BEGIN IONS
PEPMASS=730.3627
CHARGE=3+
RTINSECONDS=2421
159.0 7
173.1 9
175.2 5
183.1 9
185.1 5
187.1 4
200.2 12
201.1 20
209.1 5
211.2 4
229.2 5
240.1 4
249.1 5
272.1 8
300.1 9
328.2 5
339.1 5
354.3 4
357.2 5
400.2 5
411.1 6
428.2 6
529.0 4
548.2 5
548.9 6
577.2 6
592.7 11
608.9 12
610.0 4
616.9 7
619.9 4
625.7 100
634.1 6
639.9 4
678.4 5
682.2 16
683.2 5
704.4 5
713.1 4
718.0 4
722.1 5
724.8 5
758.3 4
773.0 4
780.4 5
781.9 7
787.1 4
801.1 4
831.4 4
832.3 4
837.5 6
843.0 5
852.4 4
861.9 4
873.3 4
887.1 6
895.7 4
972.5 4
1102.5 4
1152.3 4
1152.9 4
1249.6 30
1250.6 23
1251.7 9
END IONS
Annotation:
y1 +R: 175.2
y10: 1249.6
y10^2: 625.7
y11^2 +L: 682.2
y13^2 +EA: 781.9
y14^2 +V: 831.4
y15^2 +Q: 895.7
b2 +AE: 201.1
b3 +A: 272.1
b4 +Q: 400.2
y5-H2O: 780.4
b2-H2O: 183.1
a2: 173.1
immonium W: 159.0
y10 isotope: 1250.6
Peptide matches: {"AEAQQVEALPGPSLDQWH[Carbamidomethyl]R": "good"}
Modifications: carbamidomethylation on H18
Molecular formula: C95H145N29O31
Calculated monoisotopic mass: 2188.0661 Da
Share of listed intensity explained: 49%
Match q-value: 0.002
Protein: ADP-ribosylation factor-like protein 6-interacting protein 4 (ARL6IP4, Q66PJ3)
Organism: Homo sapiens
Observed mass: 2188.066 Da

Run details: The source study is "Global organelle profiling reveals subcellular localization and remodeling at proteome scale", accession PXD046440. Species in the dataset: Homo sapiens and Human coronavirus OC43. Sample conditions: strain: HEK293; material: cells. For digestion, trypsin was used. Measured on Orbitrap Fusion Lumos (HCD). Low-resolution MS/MS; allow 0.5 m/z on fragment masses.